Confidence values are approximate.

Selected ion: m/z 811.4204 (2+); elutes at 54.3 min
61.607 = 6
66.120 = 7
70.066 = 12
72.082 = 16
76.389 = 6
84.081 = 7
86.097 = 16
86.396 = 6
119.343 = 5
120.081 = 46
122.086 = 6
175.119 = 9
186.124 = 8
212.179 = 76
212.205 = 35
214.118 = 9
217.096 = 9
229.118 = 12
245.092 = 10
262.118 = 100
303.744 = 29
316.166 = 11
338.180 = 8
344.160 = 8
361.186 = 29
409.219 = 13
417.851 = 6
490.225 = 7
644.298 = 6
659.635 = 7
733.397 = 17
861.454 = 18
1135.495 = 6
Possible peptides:
1. FNVEATVGAPQVAYR (prob. 0.99)
Monoisotopic mass: 1620.8260 Da; Precursor error: +0.1 ppm; Bonds covered: 8 of 14; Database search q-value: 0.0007; Protein match: Elongation factor G (fusA, A0A3F3HA15); Precursor neutral mass: 1620.826 Da; Cleavage: one end was not made by the enzyme; Residues the ladder does not order: F1-N2, A5-V7, G8-A9, P10-V12
Assigned peaks:
* 70.066 = imm(P)
* 72.082 = imm(V)
* 120.081 = imm(F)
* 175.119 = y1
* 186.124 = int(NV-CO)
* 214.118 = int(NV)
* 229.118 = int(VE)
* 245.092 = b2-NH3
* 262.118 = b2
* 338.180 = y2
* 344.160 = b3-NH3
* 361.186 = b3
* 409.219 = y3
* 490.225 = b4
* 644.298 = b6-H2O
* 733.397 = y6
* 861.454 = y8

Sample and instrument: The biological source of the sample is Fructobacillus tropaeoli. Conditions of this sample: strain: CRL 2034; material: cell-free extract; medium: MRSf; time: 24 h growth; extract: size-exclusion chromatography selenium peak fraction, trypsin digest. Digestion: trypsin. MS2 spectra: HCD, acquired on Q Exactive HF.